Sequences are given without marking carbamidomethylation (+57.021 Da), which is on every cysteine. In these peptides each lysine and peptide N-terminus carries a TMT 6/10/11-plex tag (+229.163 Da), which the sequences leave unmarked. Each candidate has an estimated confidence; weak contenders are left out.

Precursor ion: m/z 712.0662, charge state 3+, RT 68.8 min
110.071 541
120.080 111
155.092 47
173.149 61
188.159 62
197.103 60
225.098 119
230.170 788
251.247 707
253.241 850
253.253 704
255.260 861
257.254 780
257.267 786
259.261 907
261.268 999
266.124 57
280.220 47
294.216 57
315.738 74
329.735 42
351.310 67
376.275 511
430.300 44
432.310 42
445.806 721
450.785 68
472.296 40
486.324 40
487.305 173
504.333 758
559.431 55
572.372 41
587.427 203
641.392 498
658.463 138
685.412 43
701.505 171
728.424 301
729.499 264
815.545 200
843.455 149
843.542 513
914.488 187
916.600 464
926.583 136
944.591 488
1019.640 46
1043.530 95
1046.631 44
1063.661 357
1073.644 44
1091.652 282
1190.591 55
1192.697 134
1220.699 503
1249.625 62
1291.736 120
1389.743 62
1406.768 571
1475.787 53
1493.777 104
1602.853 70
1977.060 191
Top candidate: KAANTFEADSHQK
Match probability: 99%
Alternatives: none in contention
Elemental formula: C85[13C]12H155N22[15N]3O28 | Monoisotopic mass: 2133.1787 Da | Precursor mass error: -0.9 ppm | Matched intensity: 52% | Bonds covered: 12 of 12 | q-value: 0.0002 | From protein: Dolichyl-diphosphooligosaccharide--protein glycosyltransferase subunit 2 (MGAL_10B046486, A0A8B6DX16) | Location: 402-414 | Observed mass: 2133.177 Da | Order not fixed by the main ion series: none
Peak annotations:
- 110.071: imm. H
- 120.080: imm. F
- 197.103: internal-SH-CO
- 225.098: internal-SH
- 230.170: whole tag
- 266.124: internal-HQ
- 294.216: b1++
- 329.735: b2++
- 376.275: y1
- 486.324: y2-H2O
- 487.305: y2-NH3
- 504.333: y2
- 559.431: a1
- 587.427: b1
- 641.392: y3
- 658.463: b2
- 701.505: a3
- 728.424: y4
- 729.499: b3
- 815.545: a4
- 843.455: y5
- 843.542: b4
- 914.488: y6
- 916.600: a5
- 926.583: b5-H2O
- 944.591: b5
- 1043.530: y7
- 1063.661: a6
- 1073.644: b6-H2O
- 1091.652: b6
- 1190.591: y8
- 1220.699: b7
- 1291.736: b8
- 1389.743: b9-NH3
- 1406.768: b9
- 1475.787: b10-H2O

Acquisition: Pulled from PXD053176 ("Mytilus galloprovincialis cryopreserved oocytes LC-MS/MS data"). Derived from Mytilus galloprovincialis. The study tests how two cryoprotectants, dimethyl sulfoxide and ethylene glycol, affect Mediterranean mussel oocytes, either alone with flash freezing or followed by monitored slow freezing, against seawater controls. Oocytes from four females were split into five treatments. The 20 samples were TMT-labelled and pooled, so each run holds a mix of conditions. Sample details: material: oocytes; multiplexed conditions: seawater control, DMSO 1.5 M, ethylene glycol 1.5 M, each cryoprotectant with flash freezing or monitored slow freezing; fraction: 5. Proteolytic enzyme: trypsin. The measurements were made on LTQ Orbitrap Elite.